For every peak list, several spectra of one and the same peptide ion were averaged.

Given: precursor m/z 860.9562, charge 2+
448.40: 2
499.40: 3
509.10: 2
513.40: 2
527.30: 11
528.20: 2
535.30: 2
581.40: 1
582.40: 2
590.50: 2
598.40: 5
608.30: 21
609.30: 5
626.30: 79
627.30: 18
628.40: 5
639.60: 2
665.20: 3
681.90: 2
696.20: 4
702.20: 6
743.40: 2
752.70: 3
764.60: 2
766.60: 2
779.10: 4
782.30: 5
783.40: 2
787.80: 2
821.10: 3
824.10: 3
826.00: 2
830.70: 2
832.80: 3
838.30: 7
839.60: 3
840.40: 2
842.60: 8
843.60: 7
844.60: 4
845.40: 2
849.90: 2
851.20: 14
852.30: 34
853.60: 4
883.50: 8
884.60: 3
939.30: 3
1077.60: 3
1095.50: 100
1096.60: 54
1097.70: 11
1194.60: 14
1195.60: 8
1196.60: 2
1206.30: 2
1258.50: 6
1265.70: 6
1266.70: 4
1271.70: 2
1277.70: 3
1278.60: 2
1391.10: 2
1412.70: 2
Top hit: GTC[+57.0215]HAVPDTPQILLAK (prob. 0.99)
Modifications: carbamidomethylation on C3
Elemental formula: C75H125N21O23S
Calculated monoisotopic mass: 1719.8978 Da
Residues whose order the peaks leave open: G1-H4, P7-D8, P10-I12, L13-K16
Assigned peaks:
| m/z | ion |
|---|---|
| 883.50 | y8 |
| 1095.50 | y10 |
| 1194.60 | y11 |
| 1265.70 | y12 |
| 527.30 | b5 |
| 626.30 | b6 |
| 838.30 | b8 |
| 939.30 | b9 |
| 1277.70 | b12 |
| 1077.60 | y10-H2O |
| 509.10 | b5-H2O |
| 608.30 | b6-H2O |
| 852.30 | p-H2O^2+ |
| 528.20 | b5 isotope |
| 609.30 | b6-H2O isotope |
| 627.30 | b6 isotope |
| 884.60 | y8 isotope |
| 1096.60 | y10 isotope |
| 1195.60 | y11 isotope |
| 1266.70 | y12 isotope |
| 1278.60 | b12 isotope |

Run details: The material is from Rattus norvegicus. Note that fragmentation was by CID. Fragment tolerance: 0.5 m/z.